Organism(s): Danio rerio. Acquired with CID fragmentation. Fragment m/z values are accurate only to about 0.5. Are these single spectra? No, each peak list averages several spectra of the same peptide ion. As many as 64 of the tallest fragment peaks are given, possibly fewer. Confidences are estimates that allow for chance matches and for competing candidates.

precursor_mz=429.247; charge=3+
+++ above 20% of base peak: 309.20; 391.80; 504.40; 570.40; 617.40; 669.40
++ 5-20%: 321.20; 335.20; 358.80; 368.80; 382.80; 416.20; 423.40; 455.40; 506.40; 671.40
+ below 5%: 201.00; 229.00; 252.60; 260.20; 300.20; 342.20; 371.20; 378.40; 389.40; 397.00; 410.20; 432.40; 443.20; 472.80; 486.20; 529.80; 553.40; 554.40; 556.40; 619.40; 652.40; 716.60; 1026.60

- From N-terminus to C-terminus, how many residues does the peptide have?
  The peptide is 11 residues long.

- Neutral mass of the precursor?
  It comes to 1284.719 Da, via (m/z − 1.00728) × 3.

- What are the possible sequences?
  LDILDVLDEIK
Certainty: confident, 99%

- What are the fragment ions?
  252.60 y4++ | 260.20 y2 | 300.20 y5-H2O++ | 309.20 y5++ | 335.20 b6++ | 342.20 b3 | 358.80 y6++ | 382.80 b7-H2O++ | 389.40 y3 | 391.80 b7++ | 416.20 y7++ | 423.40 prec-H2O+++ | 455.40 b4 | 504.40 y4 | 570.40 b5 or b10++ | 617.40 y5 | 669.40 b6 | 716.60 y6 | 1026.60 b9